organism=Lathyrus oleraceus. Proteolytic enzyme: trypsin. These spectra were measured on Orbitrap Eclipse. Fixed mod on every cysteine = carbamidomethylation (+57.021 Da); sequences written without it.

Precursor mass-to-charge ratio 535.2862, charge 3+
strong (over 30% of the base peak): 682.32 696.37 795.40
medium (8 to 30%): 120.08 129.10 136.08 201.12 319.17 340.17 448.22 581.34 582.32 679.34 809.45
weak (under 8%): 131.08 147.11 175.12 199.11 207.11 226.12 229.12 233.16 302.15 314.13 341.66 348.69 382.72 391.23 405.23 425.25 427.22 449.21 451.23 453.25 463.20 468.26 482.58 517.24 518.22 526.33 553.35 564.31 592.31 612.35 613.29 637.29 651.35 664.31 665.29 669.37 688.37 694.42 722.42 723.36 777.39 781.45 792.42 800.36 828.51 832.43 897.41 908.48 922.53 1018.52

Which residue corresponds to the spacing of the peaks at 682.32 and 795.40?
The step is 113.08; leucine or isoleucine (L/I) has residue mass 113.08 and matches it.

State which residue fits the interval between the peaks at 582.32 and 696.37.
The observed gap, 114.05, agrees with the residue mass of asparagine (N), 114.04.

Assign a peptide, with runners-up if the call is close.
1) DIKPQNIIFSEGSR - 0.99

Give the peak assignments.
120.08 is imm(F) | 175.12 is y1 | 201.12 is a2 | 226.12 is internal-PQ | 229.12 is b2 | 302.15 is y3-NH3 | 319.17 is y3 | 341.66 is y6^2 | 348.69 is b6^2 | 405.23 is b7^2 | 448.22 is y4 | 453.25 is internal-PQNI | 468.26 is internal-KPQN | 517.24 is y5-H2O | 518.22 is y5-NH3 | 564.31 is b5-H2O | 582.32 is b5 | 664.31 is y6-H2O | 665.29 is y6-NH3 | 679.34 is b6-NH3 | 682.32 is y6 | 688.37 is y12^2 | 696.37 is b6 | 777.39 is y7-H2O | 781.45 is a7 | 792.42 is b7-NH3 | 795.40 is y7 | 809.45 is b7 | 908.48 is y8 | 922.53 is b8

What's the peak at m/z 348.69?
m/z 348.69 is assigned as b6^2, that is, the first 6 residues (DIKPQN), charge 2+.

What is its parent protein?
non-specific serine/threonine protein kinase (KIW84_022900, A0A9D5B780, Pisum sativum), residues 292 to 305.